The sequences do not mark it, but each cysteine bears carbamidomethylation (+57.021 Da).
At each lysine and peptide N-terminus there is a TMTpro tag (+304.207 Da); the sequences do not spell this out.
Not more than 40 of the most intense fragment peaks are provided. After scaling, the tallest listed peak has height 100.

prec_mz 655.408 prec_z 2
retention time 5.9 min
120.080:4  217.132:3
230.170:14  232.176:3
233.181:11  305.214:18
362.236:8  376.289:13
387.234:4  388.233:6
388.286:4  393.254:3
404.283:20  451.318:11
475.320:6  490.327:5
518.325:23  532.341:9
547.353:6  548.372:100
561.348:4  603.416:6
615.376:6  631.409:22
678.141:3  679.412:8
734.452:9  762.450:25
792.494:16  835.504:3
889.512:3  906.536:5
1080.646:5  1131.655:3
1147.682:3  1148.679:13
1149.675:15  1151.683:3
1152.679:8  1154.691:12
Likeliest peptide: GIGVMPK (0.50); else GLGVMPK (0.50)
Precursor neutral mass: 1308.801 Da
Ions assigned, taking the likeliest candidate:
m/z 305.214: whole tag
m/z 362.236: b1
m/z 451.318: y1
m/z 475.320: b2
m/z 532.341: b3
m/z 548.372: y2
m/z 603.416: a4
m/z 631.409: b4
m/z 679.412: y3
m/z 734.452: a5
m/z 762.450: b5
m/z 835.504: y5

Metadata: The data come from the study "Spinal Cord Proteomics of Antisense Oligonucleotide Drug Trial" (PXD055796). The sample is from Homo sapiens. The sample: run type: fraction series; material: spinal cord tissue; extract: high-pH reversed-phase peptide fraction; fraction: 25. Protein cleavage by trypsin. The fragmentation method was HCD, and the measurements were made on Orbitrap Astral.